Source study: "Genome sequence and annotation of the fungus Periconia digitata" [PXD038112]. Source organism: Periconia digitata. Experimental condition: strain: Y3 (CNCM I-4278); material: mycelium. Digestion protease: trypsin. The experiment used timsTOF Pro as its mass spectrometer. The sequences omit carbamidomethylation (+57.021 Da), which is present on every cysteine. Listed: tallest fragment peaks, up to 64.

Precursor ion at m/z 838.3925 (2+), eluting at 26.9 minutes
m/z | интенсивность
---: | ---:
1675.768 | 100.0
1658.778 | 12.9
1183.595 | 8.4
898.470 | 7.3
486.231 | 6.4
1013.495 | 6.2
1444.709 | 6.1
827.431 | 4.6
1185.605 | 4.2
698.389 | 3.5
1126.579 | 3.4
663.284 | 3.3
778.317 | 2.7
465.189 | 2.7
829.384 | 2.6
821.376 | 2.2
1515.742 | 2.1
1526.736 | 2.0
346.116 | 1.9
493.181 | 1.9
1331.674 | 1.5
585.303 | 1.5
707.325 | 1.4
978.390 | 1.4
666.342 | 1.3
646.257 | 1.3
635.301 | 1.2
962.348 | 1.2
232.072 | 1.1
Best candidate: CANFGLDAELVSHSR (prob. 0.99)
Monoisotopic mass: 1674.7784 Da; Error: -4.7 ppm; Intensity explained: 86%; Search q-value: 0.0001; Taxon: Periconia digitata; Neutral mass: 1674.770 Da; Order taken from the database: S12-R15
Fragment annotation:
b2	232.072
b3	346.116
a4	465.189
y4	486.231
b4	493.181
y5	585.303
b6-NH3	646.257
b6	663.284
y6	698.389
b7	778.317
y7	827.431
prec-H2O 2+	829.384
y8	898.470
b9	978.390
y9	1013.495
y10	1126.579
y11	1183.595
y13	1444.709
y14	1515.742
prec	1675.768